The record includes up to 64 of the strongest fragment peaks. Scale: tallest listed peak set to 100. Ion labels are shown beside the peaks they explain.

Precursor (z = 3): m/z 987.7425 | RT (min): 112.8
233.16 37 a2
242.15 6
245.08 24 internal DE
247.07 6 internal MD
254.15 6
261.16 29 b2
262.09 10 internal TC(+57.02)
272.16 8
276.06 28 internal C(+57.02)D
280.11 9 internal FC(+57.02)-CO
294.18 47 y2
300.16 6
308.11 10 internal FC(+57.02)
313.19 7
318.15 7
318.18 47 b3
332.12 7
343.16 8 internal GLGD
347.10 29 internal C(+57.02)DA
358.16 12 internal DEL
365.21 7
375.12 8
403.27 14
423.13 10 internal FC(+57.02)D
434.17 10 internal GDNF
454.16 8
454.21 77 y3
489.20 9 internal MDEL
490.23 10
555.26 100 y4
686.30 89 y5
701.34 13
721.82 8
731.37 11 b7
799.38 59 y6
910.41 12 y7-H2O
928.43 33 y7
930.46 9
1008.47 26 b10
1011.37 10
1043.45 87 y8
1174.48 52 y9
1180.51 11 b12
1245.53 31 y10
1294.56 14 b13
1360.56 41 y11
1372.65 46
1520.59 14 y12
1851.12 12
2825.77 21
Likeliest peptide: IFGLGDQGGYGDNFC(+57.02)DAMDELMTC(+57.02)FK 0.99
Modified residues: carbamidomethylation on C15 and carbamidomethylation on C24
Chemical formula: C127H185N31O43S4
Precursor mass error: -2.3 ppm
Intensity explained: 82%
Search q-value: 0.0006
Organism: Phaeocystis antarctica
Observed mass: 2960.206 Da

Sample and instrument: Origin (species): Phaeocystis antarctica. Enzyme: trypsin. Mass spectrometer used: Q Exactive.